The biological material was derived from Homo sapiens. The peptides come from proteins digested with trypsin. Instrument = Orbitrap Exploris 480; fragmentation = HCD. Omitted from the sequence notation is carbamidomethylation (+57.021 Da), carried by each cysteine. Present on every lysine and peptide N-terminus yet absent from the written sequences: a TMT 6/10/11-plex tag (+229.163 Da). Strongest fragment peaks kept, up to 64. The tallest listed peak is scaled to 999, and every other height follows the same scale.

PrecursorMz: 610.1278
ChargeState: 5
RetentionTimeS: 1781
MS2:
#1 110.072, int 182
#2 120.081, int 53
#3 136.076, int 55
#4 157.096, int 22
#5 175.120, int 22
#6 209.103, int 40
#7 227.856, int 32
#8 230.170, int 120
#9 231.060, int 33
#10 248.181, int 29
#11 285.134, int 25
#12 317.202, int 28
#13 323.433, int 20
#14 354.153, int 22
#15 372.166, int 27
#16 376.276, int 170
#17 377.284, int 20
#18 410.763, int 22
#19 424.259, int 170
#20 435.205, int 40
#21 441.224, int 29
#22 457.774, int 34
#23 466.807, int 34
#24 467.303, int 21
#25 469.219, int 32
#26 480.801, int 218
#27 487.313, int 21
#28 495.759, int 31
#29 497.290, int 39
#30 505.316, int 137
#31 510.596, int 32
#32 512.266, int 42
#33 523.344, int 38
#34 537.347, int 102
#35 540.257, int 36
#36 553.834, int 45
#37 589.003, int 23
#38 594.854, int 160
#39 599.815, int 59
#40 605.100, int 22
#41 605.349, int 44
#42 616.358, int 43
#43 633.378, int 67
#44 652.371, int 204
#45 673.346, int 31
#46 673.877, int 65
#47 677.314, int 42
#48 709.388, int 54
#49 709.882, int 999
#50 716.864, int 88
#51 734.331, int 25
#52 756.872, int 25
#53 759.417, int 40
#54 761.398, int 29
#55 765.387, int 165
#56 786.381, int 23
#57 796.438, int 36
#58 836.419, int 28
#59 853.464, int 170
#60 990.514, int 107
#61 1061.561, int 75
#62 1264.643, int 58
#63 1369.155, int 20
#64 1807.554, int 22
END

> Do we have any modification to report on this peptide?
No.

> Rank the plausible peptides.
KMEIIDDDVPSFHAHGYQEK
Confidence: 90%

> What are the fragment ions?
376.276: y_1+, 505.316: y_2+, 633.378: y_3+, 796.438: y_4+, 853.464: y_5+, 990.514: y_6+, 495.759: y_6++, 1061.561: y_7+, 599.815: y_8++, 673.346: y_9++, 716.864: y_10++, 765.387: y_11++, 510.596: y_11+++, 424.259: b_3++, 480.801: b_4++, 537.347: b_5++, 594.854: b_6++, 652.371: b_7++, 709.882: b_8++, 759.417: b_9++, 487.313: y_2-H2O+, 616.358: y_3-NH3+, 756.872: y_11-NH3++, 209.103: int(HA), 231.060: int(DD), 285.134: int(FH), 372.166: int(SFH), 469.219: int(PSFH), 540.257: int(PSFHA), 677.314: int(PSFHAH), 110.072: immonium H, 120.081: immonium F, 136.076: immonium Y, 230.170: intact tag

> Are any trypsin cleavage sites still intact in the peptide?
Yes: after K1 (1 in all).

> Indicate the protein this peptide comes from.
Beta-crystallin B2 (CRYBB2, P43320), residues 121 to 140.

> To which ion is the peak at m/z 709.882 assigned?
m/z 709.882 corresponds to b_8++, i.e. the first 8 residues (KMEIIDDD), charge 2+.